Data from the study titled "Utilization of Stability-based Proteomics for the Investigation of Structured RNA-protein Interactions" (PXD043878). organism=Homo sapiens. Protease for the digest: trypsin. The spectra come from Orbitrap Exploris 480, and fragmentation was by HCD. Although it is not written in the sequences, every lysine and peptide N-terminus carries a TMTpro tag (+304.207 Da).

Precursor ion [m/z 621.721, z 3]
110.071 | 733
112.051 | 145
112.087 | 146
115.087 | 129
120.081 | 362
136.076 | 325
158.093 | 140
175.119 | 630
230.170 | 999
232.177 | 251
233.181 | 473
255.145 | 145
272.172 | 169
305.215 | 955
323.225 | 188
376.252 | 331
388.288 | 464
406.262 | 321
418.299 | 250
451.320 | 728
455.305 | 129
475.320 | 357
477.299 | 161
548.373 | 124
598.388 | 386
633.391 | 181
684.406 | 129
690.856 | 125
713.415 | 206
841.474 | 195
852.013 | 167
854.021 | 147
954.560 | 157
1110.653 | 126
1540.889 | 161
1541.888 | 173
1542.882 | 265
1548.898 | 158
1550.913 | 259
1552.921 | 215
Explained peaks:
ion	m/z
y1 +K	451.320
y2 +F	598.388
y3 +D	713.415
y4 +Q	841.474
y5 +L	954.560
b1 +T	406.262
b2 +A	477.299
b3(2+) +K	455.305
b6(2+) +LQD	633.391
imm(F)	120.081
cleaved tag	305.215
Possible peptides:
* TAKLQDFK (0.99)
Modifications: only the fixed ones
Theoretical neutral mass: 1862.1447 Da
Matched intensity: 32%
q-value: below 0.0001
Protein: Serine hydroxymethyltransferase, mitochondrial (SHMT2, P34897)
Residues: 462-469
Taxon: Homo sapiens
Precursor neutral mass: 1862.141 Da